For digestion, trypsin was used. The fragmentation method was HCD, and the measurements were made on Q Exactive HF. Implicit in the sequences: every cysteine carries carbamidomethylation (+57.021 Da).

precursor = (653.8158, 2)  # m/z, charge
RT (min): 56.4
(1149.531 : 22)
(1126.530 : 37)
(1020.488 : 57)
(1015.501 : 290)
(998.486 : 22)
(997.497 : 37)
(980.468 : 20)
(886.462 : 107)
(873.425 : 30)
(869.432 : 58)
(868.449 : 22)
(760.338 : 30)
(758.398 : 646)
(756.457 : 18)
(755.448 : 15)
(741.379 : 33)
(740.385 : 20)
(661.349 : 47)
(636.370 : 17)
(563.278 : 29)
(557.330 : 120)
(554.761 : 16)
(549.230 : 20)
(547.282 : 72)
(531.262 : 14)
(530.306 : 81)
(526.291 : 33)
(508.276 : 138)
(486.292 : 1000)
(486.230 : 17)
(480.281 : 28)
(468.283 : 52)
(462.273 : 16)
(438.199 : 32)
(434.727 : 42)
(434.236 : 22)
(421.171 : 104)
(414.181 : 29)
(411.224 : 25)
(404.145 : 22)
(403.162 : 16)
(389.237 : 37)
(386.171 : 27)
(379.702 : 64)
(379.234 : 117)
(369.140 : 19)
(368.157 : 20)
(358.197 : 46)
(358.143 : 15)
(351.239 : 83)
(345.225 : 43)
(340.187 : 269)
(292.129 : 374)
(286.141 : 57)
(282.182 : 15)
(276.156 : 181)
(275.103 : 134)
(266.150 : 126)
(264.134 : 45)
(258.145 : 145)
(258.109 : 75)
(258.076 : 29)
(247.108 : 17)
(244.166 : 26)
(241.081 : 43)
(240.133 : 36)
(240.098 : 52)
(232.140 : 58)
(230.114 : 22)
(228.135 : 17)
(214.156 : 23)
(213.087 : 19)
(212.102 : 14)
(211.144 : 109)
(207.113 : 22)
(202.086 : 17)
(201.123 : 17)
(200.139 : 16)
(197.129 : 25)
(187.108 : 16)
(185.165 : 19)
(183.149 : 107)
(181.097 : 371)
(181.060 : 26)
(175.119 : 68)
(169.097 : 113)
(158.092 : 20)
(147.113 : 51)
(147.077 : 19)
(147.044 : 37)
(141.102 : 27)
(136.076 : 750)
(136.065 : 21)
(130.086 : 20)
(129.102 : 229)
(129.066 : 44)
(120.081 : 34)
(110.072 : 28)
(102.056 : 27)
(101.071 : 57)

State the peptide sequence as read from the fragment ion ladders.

For precursor m/z 653.8158 and charge 2+: neutral mass 1305.617 Da.

For the y series, read from the C-terminus and start from water plus a proton (19.018):
y1 175.119: +156.101 = R
y2 232.140: +57.021 = G
y3 345.225: +113.085 = L/I
y5 530.306: +185.081 = a gap consistent with A + N, or G + Q
y6 661.349: +131.043 = M
y7 758.398: +97.049 = P
y8 886.462: +128.064 = Q
y9 1015.501: +129.039 = E
From the last y ion up to MH+: 291.12 = a gap consistent with Q + Y

Starting from a proton (1.007), the b series reads from the N-terminus:
b2 292.129: +291.122 = a gap consistent with Q + Y
b3 421.171: +129.042 = E
b4 549.230: +128.059 = Q

Putting the steps together: <gap 291.122>EQPM<gap 185.081>LGR. This is not a full sequence. Any L could be I.

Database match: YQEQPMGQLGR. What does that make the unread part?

Gap 291.122 -> YQ (291.122)
Gap 185.081 -> GQ (185.080)
The peptide's calculated mass is 1305.614 Da.

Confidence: 0.99
Explained peaks: 101.07 is imm Q, 102.06 is imm E, 136.08 is imm Y, 158.09 is y1-NH3, 175.12 is y1, 232.14 is y2, 264.13 is a2, 275.10 is b2-NH3, 292.13 is b2, 345.23 is y3, 379.70 is y7++, 403.16 is b3-H2O, 404.15 is b3-NH3, 414.18 is int QPMG, 421.17 is b3, 530.31 is y5, 549.23 is b4, 563.28 is y10-H2O++, 661.35 is y6, 741.38 is y7-NH3, 758.40 is y7, 869.43 is y8-NH3, 886.46 is y8, 997.50 is y9-H2O, 1015.50 is y9, 1126.53 is y10-NH3